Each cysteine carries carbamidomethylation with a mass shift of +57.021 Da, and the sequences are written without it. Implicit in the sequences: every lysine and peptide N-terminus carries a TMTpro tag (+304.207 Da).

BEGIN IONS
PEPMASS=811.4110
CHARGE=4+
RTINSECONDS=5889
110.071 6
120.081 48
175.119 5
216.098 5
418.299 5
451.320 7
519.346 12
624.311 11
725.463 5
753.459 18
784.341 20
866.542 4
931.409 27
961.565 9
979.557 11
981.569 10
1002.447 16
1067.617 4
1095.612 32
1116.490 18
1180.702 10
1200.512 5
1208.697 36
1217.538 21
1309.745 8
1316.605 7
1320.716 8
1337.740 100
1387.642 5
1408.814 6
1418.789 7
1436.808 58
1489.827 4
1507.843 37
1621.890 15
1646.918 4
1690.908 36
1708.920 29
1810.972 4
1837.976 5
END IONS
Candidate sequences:
- LTPHIDNLEVANSFAVTNAFCSQFSR (0.99)
PTMs: only the fixed ones
Precursor mass error: -0.1 ppm
Intensity explained: 95%
Protein: Glutamate receptor 2 (Gria2, P19491)
Location: 58-83
Peaks accounted for:
- 1337.74: b9
- 1436.81: b10
- 120.08: imm. F
- 1507.84: b11
- 1690.91: b13-H2O
- 1208.70: b8
- 1095.61: b7
- 1708.92: b13
- 931.41: y7
- 1217.54: y10
- 784.34: y6
- 1116.49: y9
- 753.46: b4
- 1002.45: y8
- 1621.89: b12
- 519.35: b2
- 624.31: y5
- 981.57: b6
- 1180.70: a8
- 1320.72: b9-NH3
- 1309.75: a9
- 1418.79: b10-H2O
- 1316.61: y11
- 110.07: imm. H
- 1408.81: a10
- 418.30: b1
- 725.46: a4
- 1837.98: b14-H2O
- 1200.51: y10-NH3
- 175.12: y1
- 1387.64: y12
- 216.10: internal TN
- 1067.62: a7
- 1489.83: b11-H2O
- 866.54: b5

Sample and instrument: The sample comes from Rattus norvegicus. Recorded for this sample: material: hippocampus; time: young adult (8 weeks old at start); tmt mix: ethanol gavage and water gavage rats; fraction: 9. Cleaved with trypsin. Instrument = Q Exactive HF.